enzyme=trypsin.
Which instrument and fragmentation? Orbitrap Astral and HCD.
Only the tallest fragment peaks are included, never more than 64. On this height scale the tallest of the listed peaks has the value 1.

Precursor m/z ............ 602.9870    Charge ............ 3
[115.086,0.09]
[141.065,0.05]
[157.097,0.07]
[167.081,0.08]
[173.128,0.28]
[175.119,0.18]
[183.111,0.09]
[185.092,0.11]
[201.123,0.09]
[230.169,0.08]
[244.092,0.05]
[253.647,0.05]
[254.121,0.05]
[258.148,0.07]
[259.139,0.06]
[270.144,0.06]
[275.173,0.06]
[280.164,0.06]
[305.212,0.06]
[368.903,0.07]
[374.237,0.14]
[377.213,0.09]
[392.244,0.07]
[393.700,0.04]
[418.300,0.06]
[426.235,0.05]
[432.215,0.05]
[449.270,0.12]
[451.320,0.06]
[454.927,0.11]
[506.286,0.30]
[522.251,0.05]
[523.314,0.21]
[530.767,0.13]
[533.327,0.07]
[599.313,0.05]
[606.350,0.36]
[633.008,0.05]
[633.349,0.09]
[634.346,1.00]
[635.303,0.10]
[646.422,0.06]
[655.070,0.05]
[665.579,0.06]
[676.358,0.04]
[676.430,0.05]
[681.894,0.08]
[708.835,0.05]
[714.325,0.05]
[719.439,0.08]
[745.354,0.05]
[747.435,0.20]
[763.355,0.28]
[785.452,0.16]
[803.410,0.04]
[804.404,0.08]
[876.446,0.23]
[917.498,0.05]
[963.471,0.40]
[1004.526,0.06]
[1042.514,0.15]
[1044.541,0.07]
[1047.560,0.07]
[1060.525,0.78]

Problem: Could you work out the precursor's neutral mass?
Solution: Evaluating 3 × (m/z − 1.00728) gives 1805.939 Da.

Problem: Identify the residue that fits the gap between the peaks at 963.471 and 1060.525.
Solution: Peak-to-peak difference 97.054; matches proline (P), residue mass 97.053.

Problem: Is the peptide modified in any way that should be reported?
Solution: Yes, it is modified: a TMTpro tag on the N-terminus.

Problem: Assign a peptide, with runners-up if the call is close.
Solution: [TMTpro]-SGGQLPSLQEETTR, 99%

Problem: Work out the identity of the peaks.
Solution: 157.097 = internal-PS-CO; 167.081 = internal-PS-H2O; 173.128 = internal-SL-CO; 175.119 = y_1; 183.111 = internal-SL-H2O; 185.092 = internal-PS; 201.123 = internal-SL; 259.139 = y_2-NH3; 305.212 = tag ion; 377.213 = y_3; 392.244 = b_1; 426.235 = internal-QLPS; 449.270 = b_2; 506.286 = b_3; 522.251 = y_9-NH3 2+; 530.767 = y_9 2+; 606.350 = a_4; 634.346 = b_4; 635.303 = y_5; 719.439 = a_5; 745.354 = y_6-H2O; 747.435 = b_5; 763.355 = y_6; 876.446 = y_7; 963.471 = y_8; 1042.514 = y_9-H2O; 1060.525 = y_9

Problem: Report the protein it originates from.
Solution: Protein FAM171A1 (FAM171A1, Q5VUB5), residues 824 to 837.